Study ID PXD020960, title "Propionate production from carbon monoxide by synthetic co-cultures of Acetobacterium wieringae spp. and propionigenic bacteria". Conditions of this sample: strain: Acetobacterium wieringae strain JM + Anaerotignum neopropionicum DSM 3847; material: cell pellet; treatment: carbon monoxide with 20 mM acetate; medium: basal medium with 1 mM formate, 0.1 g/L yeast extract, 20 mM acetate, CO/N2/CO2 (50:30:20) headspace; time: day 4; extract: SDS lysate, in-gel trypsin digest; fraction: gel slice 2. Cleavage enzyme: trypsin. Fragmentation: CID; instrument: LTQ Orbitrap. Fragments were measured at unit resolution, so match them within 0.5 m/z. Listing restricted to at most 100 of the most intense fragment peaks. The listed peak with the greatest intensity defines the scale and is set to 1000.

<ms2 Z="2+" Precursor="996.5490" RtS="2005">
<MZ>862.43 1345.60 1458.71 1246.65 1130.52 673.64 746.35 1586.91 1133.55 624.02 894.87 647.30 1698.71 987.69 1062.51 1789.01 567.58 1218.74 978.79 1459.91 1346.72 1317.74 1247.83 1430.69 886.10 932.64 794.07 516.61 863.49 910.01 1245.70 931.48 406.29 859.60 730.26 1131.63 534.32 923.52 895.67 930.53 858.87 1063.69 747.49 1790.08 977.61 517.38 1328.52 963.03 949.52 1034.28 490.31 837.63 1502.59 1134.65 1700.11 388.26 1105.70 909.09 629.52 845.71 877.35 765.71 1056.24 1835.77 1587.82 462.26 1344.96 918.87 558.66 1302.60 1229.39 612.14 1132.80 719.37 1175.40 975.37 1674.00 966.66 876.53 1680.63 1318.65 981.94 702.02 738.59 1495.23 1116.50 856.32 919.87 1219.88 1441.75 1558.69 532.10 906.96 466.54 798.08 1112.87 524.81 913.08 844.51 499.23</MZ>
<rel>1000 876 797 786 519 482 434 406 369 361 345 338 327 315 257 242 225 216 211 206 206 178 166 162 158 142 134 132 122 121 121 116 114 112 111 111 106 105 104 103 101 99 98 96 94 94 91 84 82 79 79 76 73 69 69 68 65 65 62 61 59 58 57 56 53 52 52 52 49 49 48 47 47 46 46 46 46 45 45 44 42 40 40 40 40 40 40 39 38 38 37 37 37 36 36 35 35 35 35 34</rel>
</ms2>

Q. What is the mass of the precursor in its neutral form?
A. Subtract 1.00728 from the m/z and multiply the result by 2: 1991.083 Da.

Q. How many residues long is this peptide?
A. The peptide has 19 residues.

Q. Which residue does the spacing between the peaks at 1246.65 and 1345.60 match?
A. Delta = 98.95; match: valine (V) (residue mass 99.07).

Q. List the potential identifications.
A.
1. RHPVSGLDSLAIVIQSDGK | 99%

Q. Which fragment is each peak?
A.
406.29 → y4
462.26 → a4
490.31 → b4
534.32 → y5
624.02 → b12^2+
647.30 → y6
673.64 → b13^2+
719.37 → a7
730.26 → b7-NH3
746.35 → y7
794.07 → b15^2+
844.51 → b8-H2O
859.60 → y8
862.43 → b8
863.49 → b8 M+1
894.87 → b17^2+
923.52 → b18^2+
930.53 → y9
931.48 → b9-H2O
949.52 → b9
987.69 → precursor-H2O^2+
1062.51 → b10
1063.69 → b10 M+1
1116.50 → b11-NH3
1130.52 → y11
1131.63 → y11 M+1
1133.55 → b11
1134.65 → b11 M+1
1245.70 → y12
1246.65 → b12
1247.83 → b12 M+1
1317.74 → a13
1345.60 → b13
1346.72 → b13 M+1
1441.75 → b14-NH3
1458.71 → b14
1586.91 → b15
1587.82 → b15 M+1
1674.00 → b16
1698.71 → y17
1789.01 → b17
1790.08 → b17 M+1

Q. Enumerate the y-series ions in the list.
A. y4, y5, y6, y7, y8, y9, y11, y12 and y17.

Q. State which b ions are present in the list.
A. b4, b8, b9, b10, b11, b12, b13, b14, b15, b16, b17 and b18.